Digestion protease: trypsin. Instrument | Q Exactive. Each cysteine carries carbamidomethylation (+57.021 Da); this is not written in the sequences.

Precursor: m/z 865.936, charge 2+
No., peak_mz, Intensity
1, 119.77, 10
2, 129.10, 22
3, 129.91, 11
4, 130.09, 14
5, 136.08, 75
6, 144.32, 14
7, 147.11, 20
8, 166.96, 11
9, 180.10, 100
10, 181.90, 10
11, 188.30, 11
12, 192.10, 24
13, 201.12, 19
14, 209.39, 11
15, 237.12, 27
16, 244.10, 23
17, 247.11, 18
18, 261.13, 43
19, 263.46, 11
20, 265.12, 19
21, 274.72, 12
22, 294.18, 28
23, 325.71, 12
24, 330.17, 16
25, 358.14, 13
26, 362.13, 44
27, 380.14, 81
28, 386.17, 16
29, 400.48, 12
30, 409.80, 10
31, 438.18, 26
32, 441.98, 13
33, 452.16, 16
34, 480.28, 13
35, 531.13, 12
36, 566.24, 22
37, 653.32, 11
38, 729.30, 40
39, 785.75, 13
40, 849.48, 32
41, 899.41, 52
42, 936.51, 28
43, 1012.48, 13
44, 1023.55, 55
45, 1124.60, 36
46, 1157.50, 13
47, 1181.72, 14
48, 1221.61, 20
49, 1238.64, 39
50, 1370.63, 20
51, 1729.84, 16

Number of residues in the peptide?
Number of residues: 16.

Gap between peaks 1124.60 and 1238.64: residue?
Gap: 114.04 | Match: asparagine (N) | Residue mass: 114.04

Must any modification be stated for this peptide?
No, there is none to report.

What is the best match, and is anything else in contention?
1. YTDLNTSSGAIQSVFK: 0.99

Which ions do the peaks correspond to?
129.10 (y(1)-H2O), 130.09 (y(1)-NH3), 136.08 (Imm-Y), 147.11 (y(1)), 237.12 (a(2)), 247.11 (b(2)-H2O), 265.12 (b(2)), 294.18 (y(2)), 330.17 (int. TDL), 362.13 (b(3)-H2O), 380.14 (b(3)), 480.28 (y(4)), 849.48 (y(8)), 936.51 (y(9)), 1023.55 (y(10)), 1124.60 (y(11)), 1221.61 (y(12)-NH3), 1238.64 (y(12))

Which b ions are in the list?
b2 and b3.

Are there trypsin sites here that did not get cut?
None were missed.

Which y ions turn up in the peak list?
y1, y2, y4, y8, y9, y10, y11 and y12.